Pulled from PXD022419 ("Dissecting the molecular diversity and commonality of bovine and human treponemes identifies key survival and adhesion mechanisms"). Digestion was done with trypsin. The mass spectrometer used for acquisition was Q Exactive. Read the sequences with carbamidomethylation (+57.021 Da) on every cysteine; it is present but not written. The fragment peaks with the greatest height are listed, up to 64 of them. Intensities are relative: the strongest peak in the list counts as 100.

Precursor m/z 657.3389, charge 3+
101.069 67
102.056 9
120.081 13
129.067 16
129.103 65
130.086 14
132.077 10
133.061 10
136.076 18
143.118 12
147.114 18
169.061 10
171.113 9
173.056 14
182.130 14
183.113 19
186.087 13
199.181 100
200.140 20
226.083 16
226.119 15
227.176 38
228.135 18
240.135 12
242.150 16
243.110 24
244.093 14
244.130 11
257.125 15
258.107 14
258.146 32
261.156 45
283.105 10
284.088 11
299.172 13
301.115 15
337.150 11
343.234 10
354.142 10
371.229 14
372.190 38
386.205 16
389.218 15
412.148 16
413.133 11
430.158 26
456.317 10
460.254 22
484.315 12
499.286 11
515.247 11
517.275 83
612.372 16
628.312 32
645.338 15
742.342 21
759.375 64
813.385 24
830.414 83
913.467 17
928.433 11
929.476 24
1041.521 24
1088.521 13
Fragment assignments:
* 147.114 = y1 +K
* 261.156 = y2 +N
* 389.218 = y3 +Q
* 460.254 = y4 +A
* 517.275 = y5 +G
* 645.338 = y6 +Q
* 759.375 = y7 +N
* 830.414 = y8 +A
* 929.476 = y9 +V
* 227.176 = b2 +IL
* 371.229 = b4 +SG
* 484.315 = b5 +L
* 612.372 = b6 +Q
* 913.467 = b9 +EGD
* 1041.521 = b10 +Q
* 129.103 = y1-H2O
* 130.086 = y1-NH3
* 244.130 = y2-NH3
* 372.190 = y3-NH3
* 628.312 = y6-NH3
* 742.342 = y7-NH3
* 813.385 = y8-NH3
* 199.181 = a2
* 343.234 = a4
* 456.317 = a5
* 129.067 = GA internal
* 143.118 = GL-CO internal
* 171.113 = GL internal
* 173.056 = GD internal
* 186.087 = AN internal
* 200.140 = QV-CO internal
* 228.135 = QV internal
* 240.135 = LSG-H2O internal
* 242.150 = LQ internal
* 243.110 = NQ internal
* 244.093 = DQ internal
* 257.125 = QGA internal
* 258.107 = QE internal
* 258.146 = LSG internal
* 299.172 = GLQ internal
* 301.115 = GDQ internal
* 386.205 = SGLQ internal
* 430.158 = QEGD internal
* 102.056 = imm(E)
Best candidate: ILSGLQEGDQVANQGAQNK, probability 99%
Modified residues: none
Formula: C81H136N26O31
Calculated mass: 1968.9865 Da
Precursor mass error: +4.3 ppm
Intensity explained: 79%
Bond coverage: 14 of 18
Neutral mass: 1968.995 Da
Residues the ladder does not order: S3-G4, E7-D9